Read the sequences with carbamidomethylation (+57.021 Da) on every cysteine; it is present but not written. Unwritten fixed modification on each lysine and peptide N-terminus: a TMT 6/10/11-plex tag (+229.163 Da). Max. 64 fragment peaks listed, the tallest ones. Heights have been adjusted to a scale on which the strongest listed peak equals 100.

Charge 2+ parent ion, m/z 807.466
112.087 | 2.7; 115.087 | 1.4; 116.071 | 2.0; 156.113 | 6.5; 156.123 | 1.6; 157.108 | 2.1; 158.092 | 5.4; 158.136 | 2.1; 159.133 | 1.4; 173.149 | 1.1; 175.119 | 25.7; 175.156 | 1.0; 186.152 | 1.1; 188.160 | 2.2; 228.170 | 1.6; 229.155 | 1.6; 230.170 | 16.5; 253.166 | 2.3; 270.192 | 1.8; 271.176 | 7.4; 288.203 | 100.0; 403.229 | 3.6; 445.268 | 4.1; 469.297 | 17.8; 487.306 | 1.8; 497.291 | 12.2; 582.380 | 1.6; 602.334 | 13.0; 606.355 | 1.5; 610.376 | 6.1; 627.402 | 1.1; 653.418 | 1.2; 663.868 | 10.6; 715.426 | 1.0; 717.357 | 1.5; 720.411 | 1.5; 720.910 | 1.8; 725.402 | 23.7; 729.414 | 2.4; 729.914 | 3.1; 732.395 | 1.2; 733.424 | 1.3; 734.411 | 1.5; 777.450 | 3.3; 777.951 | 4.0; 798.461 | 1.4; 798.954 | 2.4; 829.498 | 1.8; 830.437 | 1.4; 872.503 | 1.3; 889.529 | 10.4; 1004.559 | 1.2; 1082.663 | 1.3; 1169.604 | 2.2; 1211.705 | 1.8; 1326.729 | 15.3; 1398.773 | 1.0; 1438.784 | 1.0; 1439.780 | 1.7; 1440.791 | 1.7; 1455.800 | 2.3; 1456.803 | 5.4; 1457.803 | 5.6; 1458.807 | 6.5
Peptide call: D[Dehydrated]GIIDKEDLR (0.85) / something else (0.15)
Mods: dehydration on D1
Chemical formula: C65[13C]8H122N16[15N]2O22
Theoretical neutral mass: 1612.9190 Da
Measured neutral mass: 1612.917 Da
Order not fixed by the main ion series: D1-I3
Ion assignments: imm(R-NH3) = 112.09, y1-H2O = 157.11, y1-NH3 = 158.09, y1 = 175.12, tag ion = 230.17, y2-H2O = 270.19, y2-NH3 = 271.18, y2 = 288.20, y3 = 403.23, y5^2 = 445.27, a3 = 469.30, internal KE = 487.31, b3 = 497.29, a4 = 582.38, internal DKE = 602.33, b7^2 = 606.36, b4 = 610.38, b8^2 = 663.87, internal DKED = 717.36, b9^2 = 720.41, b9^2 M+1 = 720.91, b5 = 725.40, precursor-H2O^2 = 798.46, precursor-NH3^2 = 798.95, y5-NH3 = 872.50, y5 = 889.53, y6 = 1004.56, b6 = 1082.66, b7 = 1211.71, b8 = 1326.73

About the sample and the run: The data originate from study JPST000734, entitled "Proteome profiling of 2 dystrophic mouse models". The specimen is from Mus musculus. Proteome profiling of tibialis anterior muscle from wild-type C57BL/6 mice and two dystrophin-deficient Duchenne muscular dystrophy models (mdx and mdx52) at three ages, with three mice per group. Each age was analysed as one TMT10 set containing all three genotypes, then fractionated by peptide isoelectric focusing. Recorded for this sample: strain: C57BL/6 background; material: tibialis anterior muscle; health: mixed: healthy and Duchenne muscular dystrophy models; multiplexed genotypes: wild type, mdx, mdx52 (3 mice each); fraction: IEF fraction 58. Enzyme used for proteolysis: trypsin. Precursors were fragmented using HCD; instrument: Q Exactive.